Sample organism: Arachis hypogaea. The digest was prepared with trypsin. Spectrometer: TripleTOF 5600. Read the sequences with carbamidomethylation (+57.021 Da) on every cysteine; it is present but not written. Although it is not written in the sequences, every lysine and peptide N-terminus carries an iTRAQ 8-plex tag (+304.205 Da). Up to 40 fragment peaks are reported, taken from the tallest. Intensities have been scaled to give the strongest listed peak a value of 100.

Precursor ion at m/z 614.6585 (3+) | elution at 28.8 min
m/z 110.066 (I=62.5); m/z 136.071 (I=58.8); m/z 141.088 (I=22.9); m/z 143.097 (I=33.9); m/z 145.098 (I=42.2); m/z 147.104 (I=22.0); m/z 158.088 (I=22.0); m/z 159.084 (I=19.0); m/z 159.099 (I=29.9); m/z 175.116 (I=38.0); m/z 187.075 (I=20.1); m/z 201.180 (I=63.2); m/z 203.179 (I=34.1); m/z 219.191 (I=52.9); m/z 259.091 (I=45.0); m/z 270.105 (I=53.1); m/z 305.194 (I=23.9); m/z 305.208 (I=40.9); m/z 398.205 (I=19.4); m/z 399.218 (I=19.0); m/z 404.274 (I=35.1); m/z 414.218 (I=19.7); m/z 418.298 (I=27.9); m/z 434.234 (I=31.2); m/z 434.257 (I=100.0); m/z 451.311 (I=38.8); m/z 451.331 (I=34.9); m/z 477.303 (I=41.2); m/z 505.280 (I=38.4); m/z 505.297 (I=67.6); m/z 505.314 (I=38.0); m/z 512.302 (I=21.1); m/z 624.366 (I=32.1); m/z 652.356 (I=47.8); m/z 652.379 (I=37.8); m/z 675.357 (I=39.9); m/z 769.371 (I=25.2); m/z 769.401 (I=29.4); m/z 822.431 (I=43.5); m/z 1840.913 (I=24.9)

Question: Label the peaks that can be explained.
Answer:
175.116 y1 +R
512.302 y4 +LHS
675.357 y5 +Y
822.431 y6 +F
434.257 b1 +E
505.297 b2 +A
652.356 b3 +F
477.303 a2
624.366 a3
414.218 int. YLH

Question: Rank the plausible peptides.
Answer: EAFPGDVFYLHSR
Posterior probability: 99%

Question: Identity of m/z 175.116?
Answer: The peak at m/z 175.116 comes from y1, that is, the last residue (R), charge 1+.

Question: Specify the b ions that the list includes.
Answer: b1, b2 and b3.

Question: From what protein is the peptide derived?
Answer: ATP synthase subunit alpha (atp1, A0A8F2YUP9), residues 295 to 307 (not unique: other genes encoding it, 1).